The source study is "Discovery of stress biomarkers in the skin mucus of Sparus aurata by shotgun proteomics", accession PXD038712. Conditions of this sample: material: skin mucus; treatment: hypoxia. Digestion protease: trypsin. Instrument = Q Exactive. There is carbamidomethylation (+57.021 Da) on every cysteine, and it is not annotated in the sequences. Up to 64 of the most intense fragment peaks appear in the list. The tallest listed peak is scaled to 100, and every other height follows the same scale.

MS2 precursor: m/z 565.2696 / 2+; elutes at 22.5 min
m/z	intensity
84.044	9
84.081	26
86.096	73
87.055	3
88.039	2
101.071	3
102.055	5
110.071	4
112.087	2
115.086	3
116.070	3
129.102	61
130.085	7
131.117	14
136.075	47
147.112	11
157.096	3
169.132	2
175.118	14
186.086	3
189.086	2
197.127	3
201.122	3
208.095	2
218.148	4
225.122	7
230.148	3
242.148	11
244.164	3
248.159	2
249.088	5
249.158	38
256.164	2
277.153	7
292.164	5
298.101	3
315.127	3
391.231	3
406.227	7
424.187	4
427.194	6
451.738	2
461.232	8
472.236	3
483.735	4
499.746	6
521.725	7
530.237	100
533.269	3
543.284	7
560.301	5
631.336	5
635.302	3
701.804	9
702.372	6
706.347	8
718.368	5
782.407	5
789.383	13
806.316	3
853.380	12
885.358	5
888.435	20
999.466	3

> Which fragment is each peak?
y1 +K at 147.112; y2 +T at 248.159; y4 +GT at 406.227; y5 +H at 543.284; y6 +Y at 706.347; y7 +M[+15.9949] at 853.380; y7²⁺ at 427.194; y8²⁺ +I at 483.735; b2 +YI at 277.153; b3 +M[+15.9949] at 424.187; y1-H2O at 129.102; y1-NH3 at 130.085; y2-H2O at 230.148; y7-CH4SO at 789.383; y8-CH4SO²⁺ at 451.738; a2 at 249.158; precursor-CH4SO²⁺ at 533.269; K-NH3 immonium at 84.081; L/I immonium at 86.096; H immonium at 110.071; Y immonium at 136.075

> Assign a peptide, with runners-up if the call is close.
YIM[+15.9949]YHGTTK, probability 0.99
Probable second peptide in the scan: IQGEAAVNEAK/2 at m/z 565.30, with y2 at 218.148; b2 at 242.148; y4 at 461.232; y5 at 560.301; y6 at 631.336; y7 at 702.372; y9 at 888.435